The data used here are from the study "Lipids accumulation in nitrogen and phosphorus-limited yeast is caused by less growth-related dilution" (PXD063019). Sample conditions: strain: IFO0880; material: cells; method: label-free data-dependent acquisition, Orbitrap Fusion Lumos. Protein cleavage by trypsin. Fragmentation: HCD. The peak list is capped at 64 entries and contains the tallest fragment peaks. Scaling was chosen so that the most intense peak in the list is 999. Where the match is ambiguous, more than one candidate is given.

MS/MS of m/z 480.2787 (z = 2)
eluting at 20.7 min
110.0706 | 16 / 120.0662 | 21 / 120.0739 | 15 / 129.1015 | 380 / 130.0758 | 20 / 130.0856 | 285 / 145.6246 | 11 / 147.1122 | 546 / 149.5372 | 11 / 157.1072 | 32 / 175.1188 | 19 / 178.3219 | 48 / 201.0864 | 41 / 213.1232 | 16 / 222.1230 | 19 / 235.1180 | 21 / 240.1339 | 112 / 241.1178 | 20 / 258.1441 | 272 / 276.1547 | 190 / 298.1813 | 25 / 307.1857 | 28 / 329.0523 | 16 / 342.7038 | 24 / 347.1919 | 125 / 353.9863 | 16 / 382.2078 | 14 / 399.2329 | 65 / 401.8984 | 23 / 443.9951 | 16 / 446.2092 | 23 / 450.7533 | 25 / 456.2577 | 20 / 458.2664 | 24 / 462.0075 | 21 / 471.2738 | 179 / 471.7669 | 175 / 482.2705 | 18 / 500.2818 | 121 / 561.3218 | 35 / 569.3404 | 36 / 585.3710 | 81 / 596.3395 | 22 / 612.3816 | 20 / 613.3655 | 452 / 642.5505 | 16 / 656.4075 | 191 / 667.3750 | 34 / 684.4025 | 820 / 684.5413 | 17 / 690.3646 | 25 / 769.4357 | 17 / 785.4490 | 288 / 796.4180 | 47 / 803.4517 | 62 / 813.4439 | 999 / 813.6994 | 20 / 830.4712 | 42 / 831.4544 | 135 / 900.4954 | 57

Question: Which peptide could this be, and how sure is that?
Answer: RIETLAEK (99%)

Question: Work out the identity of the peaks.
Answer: 129.10 is y1-18; 130.09 is y1-17; 147.11 is y1; 201.09 is internal-AE; 258.14 is y2-18; 276.15 is y2; 298.18 is b5-18^2+; 307.19 is b5^2+; 342.70 is b6^2+; 347.19 is y3; 382.21 is b3-17; 399.23 is b3; 471.27 is parent-18^2+; 471.77 is parent-17^2+; 482.27 is b4-18; 500.28 is b4; 561.32 is y5; 585.37 is a5; 596.34 is b5-17; 613.37 is b5; 656.41 is a6; 667.38 is b6-17; 684.40 is b6; 690.36 is y6; 785.45 is a7; 796.42 is b7-17; 803.45 is y7; 813.44 is b7

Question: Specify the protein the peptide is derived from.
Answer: alanine--glyoxylate transaminase (Rt10032_c06g2900, A0A511KES7, Rhodotorula toruloides), residues 271 to 278; the same sequence is also encoded elsewhere (other genes: 2).

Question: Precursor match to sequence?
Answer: Calc. m/z 480.2796, error -2.0 ppm.

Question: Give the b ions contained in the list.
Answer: b3, b4, b5, b6 and b7.

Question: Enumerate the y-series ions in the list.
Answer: y1, y2, y3, y5, y6 and y7.